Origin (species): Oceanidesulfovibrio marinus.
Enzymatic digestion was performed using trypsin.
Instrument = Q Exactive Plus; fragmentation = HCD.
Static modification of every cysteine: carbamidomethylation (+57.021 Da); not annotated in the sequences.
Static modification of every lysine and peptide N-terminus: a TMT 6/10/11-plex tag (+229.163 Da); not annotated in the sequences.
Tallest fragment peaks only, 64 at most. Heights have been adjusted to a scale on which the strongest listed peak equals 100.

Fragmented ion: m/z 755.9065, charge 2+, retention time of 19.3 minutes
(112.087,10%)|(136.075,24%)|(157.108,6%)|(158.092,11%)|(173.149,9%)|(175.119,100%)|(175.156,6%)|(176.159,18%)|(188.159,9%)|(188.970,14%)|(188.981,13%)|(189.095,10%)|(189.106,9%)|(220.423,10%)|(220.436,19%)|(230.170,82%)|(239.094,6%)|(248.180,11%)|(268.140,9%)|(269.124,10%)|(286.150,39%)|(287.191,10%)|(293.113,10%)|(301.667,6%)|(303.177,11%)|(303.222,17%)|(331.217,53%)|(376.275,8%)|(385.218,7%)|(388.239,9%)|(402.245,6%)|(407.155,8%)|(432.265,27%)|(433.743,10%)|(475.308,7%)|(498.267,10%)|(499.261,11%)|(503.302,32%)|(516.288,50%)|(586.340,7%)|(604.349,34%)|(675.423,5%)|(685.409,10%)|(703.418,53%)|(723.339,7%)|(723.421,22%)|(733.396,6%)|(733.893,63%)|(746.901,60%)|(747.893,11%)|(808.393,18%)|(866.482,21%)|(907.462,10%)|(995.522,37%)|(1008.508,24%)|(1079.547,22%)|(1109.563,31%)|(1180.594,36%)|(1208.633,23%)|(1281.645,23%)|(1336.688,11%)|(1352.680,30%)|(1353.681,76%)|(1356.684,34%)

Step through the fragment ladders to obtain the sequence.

The precursor at m/z 755.9065, charge 2+, has a neutral mass of 1509.798 Da.

From a start of water plus a proton (19.018), the y ions read from the C-terminal end:
y1 175.119: +156.101 = R
y2 303.177: +128.058 = Q
y3 402.245: +99.068 = V
y4 516.288: +114.043 = N
y6 808.393: +292.105 = a gap that may be E + Y (this step gives no order)
y7 907.462: +99.069 = V
y8 1008.508: +101.046 = T
y9 1079.547: +71.039 = A
y10 1180.594: +101.047 = T
Gap from the last y ion to MH+: 330.21 = T with the terminal +229.16

b ladder, read from the N-terminal end, beginning with a proton (1.007):
b1 331.217: +330.210 = T with the terminal +229.16
b2 432.265: +101.048 = T
b3 503.302: +71.037 = A
b4 604.349: +101.047 = T
b5 703.418: +99.069 = V
b6 866.482: +163.064 = Y
b7 995.522: +129.040 = E
b8 1109.563: +114.041 = N
b9 1208.633: +99.070 = V
b10 1336.688: +128.055 = Q
What remains between the final b ion and the whole peptide (MH+, less water)? 156.11 = R

With a calculated mass of 1509.799 Da, TTATVYENVQR is the matched peptide.

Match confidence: near certain, 99%
Annotated peaks: R-NH3 immonium 112.087, Y immonium 136.075, y1-H2O+ 157.108, y1-NH3+ 158.092, y1+ 175.119, whole tag 230.170, y2-NH3+ 286.150, internal YE 293.113, y2+ 303.177, a1+ 303.222, b1+ 331.217, y3-NH3+ 385.218, y3+ 402.245, internal YEN 407.155, b2+ 432.265, a3+ 475.308, y4-NH3+ 499.261, b3+ 503.302, y4+ 516.288, b4-H2O+ 586.340, b4+ 604.349, a5+ 675.423, b5-H2O+ 685.409, b5+ 703.418, p-H2O++ 746.901, y6+ 808.393, b6+ 866.482, y7+ 907.462, b7+ 995.522, y8+ 1008.508, y9+ 1079.547, b8+ 1109.563, y10+ 1180.594, b9+ 1208.633, b10+ 1336.688